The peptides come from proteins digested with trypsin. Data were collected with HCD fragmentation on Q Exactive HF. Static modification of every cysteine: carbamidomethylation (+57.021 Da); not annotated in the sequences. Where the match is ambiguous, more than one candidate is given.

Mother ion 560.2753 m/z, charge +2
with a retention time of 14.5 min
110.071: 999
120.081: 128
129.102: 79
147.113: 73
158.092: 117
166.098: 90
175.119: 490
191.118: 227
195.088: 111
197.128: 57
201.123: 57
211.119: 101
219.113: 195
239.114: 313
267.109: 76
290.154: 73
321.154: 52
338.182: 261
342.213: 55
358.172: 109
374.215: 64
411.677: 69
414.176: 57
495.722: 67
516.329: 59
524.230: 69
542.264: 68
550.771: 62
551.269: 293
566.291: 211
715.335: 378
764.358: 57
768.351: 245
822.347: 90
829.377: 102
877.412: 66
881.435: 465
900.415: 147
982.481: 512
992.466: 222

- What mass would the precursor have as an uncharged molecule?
  1118.536 Da, obtained as 2 × (m/z − 1.00728).

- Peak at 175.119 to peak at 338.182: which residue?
  Subtraction gives 163.063, which matches the residue mass of tyrosine (Y) (163.063).

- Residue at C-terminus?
  Arginine [R].

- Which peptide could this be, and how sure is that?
  * HTLSDVEYR (confidence 99%)

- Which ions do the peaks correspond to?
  [(110.071, "imm. H"), (158.092, "y1-NH3+"), (175.119, "y1+"), (201.123, "int. LS"), (211.119, "a2+"), (239.114, "b2+"), (321.154, "y2-NH3+"), (338.182, "y2+"), (551.269, "parent-H2O++"), (566.291, "y4+"), (764.358, "b7-H2O+"), (768.351, "y6+"), (881.435, "y7+"), (982.481, "y8+")]
Looks chimeric with: AFANPEDAQR [z=2] - b2+ 219.113, y3+ 374.215, y6+ 715.335, y7+ 829.377, y8+ 900.415